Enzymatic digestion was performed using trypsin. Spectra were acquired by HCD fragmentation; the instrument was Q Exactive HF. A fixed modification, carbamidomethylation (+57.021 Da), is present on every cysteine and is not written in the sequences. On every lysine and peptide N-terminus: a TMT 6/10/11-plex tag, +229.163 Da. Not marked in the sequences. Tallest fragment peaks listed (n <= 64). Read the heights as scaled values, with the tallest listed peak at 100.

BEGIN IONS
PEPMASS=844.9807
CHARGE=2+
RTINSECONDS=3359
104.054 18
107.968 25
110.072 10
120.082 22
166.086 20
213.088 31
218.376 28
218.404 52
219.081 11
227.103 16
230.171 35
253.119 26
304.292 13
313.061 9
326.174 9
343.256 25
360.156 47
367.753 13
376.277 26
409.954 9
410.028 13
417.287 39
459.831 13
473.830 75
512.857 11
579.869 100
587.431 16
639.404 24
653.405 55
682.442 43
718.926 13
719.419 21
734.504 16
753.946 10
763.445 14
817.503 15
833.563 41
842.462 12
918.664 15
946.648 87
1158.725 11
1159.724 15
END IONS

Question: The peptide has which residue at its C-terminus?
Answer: F (phenylalanine).

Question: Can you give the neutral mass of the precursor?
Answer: A neutral mass of 1687.947 Da follows from (m/z − 1.00728) × 2.

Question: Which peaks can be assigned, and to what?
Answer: 104.054 [immonium M], 120.082 [immonium F], 166.086 [y1], 230.171 [tag ion], 253.119 [y2], 326.174 [internal IPD], 360.156 [internal PDF], 579.869 [b6^2], 587.431 [b1], 653.405 [b7^2], 718.926 [b8^2], 734.504 [b2], 833.563 [b3], 946.648 [b4], 1158.725 [b6], 1159.724 [b6 M+1]

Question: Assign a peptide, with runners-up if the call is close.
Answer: KFVIPDFMSF (0.99)

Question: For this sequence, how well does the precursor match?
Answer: theoretical_mz=844.9779; error=+3.3 ppm.